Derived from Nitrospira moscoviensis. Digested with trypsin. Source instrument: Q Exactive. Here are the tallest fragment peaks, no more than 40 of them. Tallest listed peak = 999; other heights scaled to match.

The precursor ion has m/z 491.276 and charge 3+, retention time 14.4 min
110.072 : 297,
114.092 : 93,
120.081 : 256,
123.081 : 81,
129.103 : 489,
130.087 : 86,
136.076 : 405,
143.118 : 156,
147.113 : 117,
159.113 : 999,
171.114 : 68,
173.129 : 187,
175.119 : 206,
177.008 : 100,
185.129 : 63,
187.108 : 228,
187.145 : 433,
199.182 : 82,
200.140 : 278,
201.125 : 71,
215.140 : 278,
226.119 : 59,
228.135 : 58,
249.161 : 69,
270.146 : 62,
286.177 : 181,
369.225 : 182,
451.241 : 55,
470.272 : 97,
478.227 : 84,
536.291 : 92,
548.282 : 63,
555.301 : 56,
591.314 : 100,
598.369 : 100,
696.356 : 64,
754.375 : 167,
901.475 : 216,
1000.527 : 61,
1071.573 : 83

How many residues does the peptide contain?
Peptide length = 14 residues.

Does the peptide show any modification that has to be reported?
No, nothing to report.

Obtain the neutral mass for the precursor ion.
That works out to 1470.806 Da: (m/z − 1.00728) × 3.

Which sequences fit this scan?
1) SVTLAVSTDKTPPR, probability 99%

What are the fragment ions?
159.113 (a2); 187.108 (b2); 901.475 (y8); 175.119 (y1); 369.225 (y3); 286.177 (int. TLA); 598.369 (y5); 470.272 (y4); 536.291 (y10++); 1071.573 (y10); 270.146 (b3-H2O); 451.241 (y8++)

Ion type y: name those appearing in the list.
y1, y3, y4, y5, y8 and y10.

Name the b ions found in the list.
b2.